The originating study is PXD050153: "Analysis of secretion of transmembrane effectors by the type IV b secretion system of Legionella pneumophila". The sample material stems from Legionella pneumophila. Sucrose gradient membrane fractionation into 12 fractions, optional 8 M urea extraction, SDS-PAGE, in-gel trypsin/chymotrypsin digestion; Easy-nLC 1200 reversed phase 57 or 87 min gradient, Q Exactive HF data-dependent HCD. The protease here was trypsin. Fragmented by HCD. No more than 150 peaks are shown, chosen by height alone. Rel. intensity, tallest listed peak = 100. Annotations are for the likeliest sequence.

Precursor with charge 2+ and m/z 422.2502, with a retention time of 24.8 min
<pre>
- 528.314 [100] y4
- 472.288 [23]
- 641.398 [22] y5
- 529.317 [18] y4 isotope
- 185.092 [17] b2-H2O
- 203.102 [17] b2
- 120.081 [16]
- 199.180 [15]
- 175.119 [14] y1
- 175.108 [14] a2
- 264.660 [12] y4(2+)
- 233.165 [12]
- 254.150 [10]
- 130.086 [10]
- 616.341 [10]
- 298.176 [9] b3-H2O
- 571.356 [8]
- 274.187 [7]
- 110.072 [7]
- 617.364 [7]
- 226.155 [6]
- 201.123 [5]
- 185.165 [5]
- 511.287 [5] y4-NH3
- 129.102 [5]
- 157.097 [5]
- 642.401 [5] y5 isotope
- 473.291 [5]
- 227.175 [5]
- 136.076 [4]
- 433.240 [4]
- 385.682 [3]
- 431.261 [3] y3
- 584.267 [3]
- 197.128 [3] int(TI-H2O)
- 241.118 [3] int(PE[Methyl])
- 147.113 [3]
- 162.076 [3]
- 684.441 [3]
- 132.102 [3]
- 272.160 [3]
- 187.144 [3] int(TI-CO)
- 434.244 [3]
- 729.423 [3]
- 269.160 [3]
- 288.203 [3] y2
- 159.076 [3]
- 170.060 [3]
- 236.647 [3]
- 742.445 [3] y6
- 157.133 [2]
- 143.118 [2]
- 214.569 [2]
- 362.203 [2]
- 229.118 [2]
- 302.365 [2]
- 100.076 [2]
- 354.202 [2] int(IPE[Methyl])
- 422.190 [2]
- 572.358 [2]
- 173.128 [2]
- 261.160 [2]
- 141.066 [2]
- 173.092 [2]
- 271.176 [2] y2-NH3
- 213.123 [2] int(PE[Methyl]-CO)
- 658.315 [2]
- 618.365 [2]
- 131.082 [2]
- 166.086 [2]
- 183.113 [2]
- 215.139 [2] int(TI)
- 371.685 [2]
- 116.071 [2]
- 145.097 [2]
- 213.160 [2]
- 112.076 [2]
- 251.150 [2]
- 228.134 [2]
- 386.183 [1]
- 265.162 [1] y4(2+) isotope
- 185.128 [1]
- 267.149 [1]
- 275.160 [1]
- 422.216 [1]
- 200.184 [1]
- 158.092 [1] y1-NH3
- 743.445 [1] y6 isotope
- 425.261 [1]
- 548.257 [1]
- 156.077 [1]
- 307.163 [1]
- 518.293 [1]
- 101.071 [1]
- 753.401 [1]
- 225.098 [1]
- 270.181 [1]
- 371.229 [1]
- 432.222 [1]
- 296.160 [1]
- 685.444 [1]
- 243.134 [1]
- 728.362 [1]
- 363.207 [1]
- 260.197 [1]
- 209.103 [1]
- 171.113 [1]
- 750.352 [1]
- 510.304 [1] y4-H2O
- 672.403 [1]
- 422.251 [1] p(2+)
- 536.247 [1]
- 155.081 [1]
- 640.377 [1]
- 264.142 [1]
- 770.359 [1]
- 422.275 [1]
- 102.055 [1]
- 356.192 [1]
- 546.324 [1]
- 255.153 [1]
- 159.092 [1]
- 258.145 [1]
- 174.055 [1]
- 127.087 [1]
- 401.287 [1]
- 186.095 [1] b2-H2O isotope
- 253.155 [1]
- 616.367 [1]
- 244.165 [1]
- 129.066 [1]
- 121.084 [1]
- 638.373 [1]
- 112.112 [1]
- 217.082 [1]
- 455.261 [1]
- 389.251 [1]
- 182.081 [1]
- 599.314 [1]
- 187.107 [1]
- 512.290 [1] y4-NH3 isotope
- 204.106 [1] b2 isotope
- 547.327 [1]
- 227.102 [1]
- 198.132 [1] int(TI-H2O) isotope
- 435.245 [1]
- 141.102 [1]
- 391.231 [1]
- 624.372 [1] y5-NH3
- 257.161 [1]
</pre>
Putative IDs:
  TTIPE[Methyl]LR (very likely, 90%)
Modifications: methylation on E5
Chemical formula: C37H66N10O12
Calculated monoisotopic mass: 842.4862 Da
Mass error: -0.4 ppm
Bond coverage: 6 of 6
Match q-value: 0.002